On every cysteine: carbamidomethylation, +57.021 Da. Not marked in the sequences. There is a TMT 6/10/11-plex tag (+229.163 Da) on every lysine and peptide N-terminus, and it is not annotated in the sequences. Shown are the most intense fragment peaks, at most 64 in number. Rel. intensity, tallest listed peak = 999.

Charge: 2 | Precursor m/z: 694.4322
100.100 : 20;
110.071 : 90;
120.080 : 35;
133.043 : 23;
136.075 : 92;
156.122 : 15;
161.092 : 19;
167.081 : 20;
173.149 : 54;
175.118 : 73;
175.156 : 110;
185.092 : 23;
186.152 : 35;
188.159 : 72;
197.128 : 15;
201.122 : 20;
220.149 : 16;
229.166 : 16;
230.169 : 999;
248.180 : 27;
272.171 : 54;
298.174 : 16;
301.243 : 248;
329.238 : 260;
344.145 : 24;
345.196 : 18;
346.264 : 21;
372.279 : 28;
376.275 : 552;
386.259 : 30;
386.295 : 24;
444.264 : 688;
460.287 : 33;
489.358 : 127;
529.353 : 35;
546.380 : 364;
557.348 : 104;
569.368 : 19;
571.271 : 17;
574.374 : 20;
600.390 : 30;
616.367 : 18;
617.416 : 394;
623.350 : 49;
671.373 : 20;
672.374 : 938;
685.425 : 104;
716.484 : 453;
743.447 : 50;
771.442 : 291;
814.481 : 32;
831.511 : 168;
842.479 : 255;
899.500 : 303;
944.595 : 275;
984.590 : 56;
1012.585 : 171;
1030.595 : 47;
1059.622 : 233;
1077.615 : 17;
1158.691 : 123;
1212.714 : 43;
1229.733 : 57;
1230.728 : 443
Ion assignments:
376.275: y1 +K
489.358: y2 +I
546.380: y3 +G
617.416: y4 +A
716.484: y5 +V
831.511: y6 +D
944.595: y7 +L
1059.622: y8 +D
329.238: b1 +V
444.264: b2 +D
557.348: b3 +L
672.374: b4 +D
771.442: b5 +V
842.479: b6 +A
899.500: b7 +G
1012.585: b8 +I
600.390: y4-NH3
814.481: y6-NH3
301.243: a1
529.353: a3
743.447: a5
984.590: a8
685.425: p-H2O++
344.145: int DLD
230.169: intact tag
Proposed peptide: VDLDVAGIK (confident)
Modified residues: only the fixed ones | Chemical formula: C57[13C]8H112N12[15N]2O18 | Calculated mass: 1386.8488 Da | Error: +0.7 ppm | Share of listed intensity explained: 79% | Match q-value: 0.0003 | Protein match: Amine oxidase (NEMVEDRAFT_v1g243223, A7S6L3) | Residues: 557-565 | Species: Nematostella vectensis | Neutral mass: 1386.850 Da | Order not shown by the fragments: none

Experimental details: Sample species: Nematostella vectensis. Conditions of this sample: material: decellularized mesoglea (extracellular matrix). The digest was prepared with trypsin. Acquisition instrument: Q Exactive.